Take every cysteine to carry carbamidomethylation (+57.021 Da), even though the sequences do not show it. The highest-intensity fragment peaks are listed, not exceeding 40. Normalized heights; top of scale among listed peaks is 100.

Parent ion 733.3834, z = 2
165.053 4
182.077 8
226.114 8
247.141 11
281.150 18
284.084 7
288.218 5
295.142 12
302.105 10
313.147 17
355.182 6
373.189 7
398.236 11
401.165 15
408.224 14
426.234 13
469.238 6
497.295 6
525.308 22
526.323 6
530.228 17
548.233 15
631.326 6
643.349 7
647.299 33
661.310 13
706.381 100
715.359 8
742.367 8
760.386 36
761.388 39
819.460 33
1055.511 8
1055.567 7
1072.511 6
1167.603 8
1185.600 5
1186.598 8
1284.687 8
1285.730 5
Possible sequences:
1. EGDVFVIPAGSIVY (almost certain)
PTMs: none; Formula: C69H104N14O21; Theoretical neutral mass: 1464.7500 Da; Intensity explained: 61%; Bonds covered: 7 of 13; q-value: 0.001; Precursor neutral mass: 1464.752 Da; Termini: one end was not made by the enzyme
Labelled peaks: 281.150 is y2; 706.381 is y7; 819.460 is y8; 401.165 is b4; 548.233 is b5; 647.299 is b6; 760.386 is b7; 1072.511 is b11; 1185.600 is b12; 1284.687 is b13; 284.084 is b3-H2O; 530.228 is b5-H2O; 742.367 is b7-H2O; 1167.603 is b12-H2O; 247.141 is internal VF; 313.147 is internal PAGS; 426.234 is internal PAGSI

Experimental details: Recorded for this sample: organism: Hordeum vulgare; material: seed embryo; extract: phosphopeptide enrichment (HAMMOC). Cleavage enzyme: trypsin. Instrument = TripleTOF 5600.